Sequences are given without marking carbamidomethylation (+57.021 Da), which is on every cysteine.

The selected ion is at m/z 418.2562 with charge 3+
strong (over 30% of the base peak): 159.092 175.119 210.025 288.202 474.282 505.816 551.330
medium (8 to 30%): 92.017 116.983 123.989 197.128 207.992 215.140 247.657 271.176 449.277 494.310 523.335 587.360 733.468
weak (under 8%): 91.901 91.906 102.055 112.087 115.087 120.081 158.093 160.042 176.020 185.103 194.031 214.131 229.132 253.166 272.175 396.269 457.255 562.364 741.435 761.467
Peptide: ELIRGPIWLR - secure
Theoretical neutral mass: 1251.7452 Da
Precursor error: +1.3 ppm
Intensity explained: 65%
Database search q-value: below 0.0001
From protein: Large ribosomal subunit protein mL51 (MRPL51, Q4U2R6)
Neutral mass: 1251.747 Da
Residues the ladder does not order: G5-P6
What each peak is: 175.119 [y1] | 288.202 [y2] | 474.282 [y3] | 587.360 [y4] | 741.435 [y6] | 449.277 [y7²⁺] | 505.816 [y8²⁺] | 562.364 [y9²⁺] | 158.093 [y1-NH3] | 271.176 [y2-NH3] | 457.255 [y3-NH3] | 229.132 [y3-NH3²⁺] | 494.310 [b4-H2O] | 247.657 [b4-H2O²⁺] | 551.330 [b5-H2O] | 761.467 [b7-H2O] | 102.055 [a1] | 215.140 [a2] | 214.131 [int(RG)] | 112.087 [immonium R-NH3] | 159.092 [immonium W]

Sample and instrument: The biological material was derived from Homo sapiens. The digestion used trypsin. Spectra from Q Exactive HF, fragmentation method HCD.